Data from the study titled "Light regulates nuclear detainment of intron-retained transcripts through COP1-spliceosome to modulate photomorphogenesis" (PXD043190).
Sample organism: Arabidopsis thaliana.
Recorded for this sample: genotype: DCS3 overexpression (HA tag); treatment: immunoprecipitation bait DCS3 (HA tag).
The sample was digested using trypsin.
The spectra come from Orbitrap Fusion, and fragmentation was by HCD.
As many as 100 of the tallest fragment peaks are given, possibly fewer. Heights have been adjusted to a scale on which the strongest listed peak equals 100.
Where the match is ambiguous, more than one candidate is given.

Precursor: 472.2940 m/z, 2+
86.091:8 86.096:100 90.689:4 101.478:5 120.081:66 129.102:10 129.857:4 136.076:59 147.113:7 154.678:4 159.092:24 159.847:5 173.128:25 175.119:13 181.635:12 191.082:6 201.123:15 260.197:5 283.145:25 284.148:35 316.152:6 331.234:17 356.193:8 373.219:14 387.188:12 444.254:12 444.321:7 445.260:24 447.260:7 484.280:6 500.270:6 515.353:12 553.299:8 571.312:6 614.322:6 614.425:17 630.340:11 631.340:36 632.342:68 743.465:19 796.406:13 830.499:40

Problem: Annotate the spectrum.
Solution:
  86.10 immonium L/I
  129.10 y1-H2O
  147.11 y1
  173.13 a2
  201.12 b2
  260.20 y2
  316.15 int SEV
  331.23 y3
  387.19 int SEVA
  444.32 y4
  500.27 b5
  515.35 y5
  614.43 y6
  743.47 y7
  830.50 y8

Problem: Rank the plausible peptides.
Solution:
* ISEVAIALK 99%

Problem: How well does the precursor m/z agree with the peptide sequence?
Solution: Theoretical m/z = 472.2948, thus error = -1.6 ppm.

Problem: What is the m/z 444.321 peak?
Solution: It is y4 at m/z 444.321: the last 4 residues (IALK), charge 1+.

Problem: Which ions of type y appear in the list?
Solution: y1, y2, y3, y4, y5, y6, y7 and y8.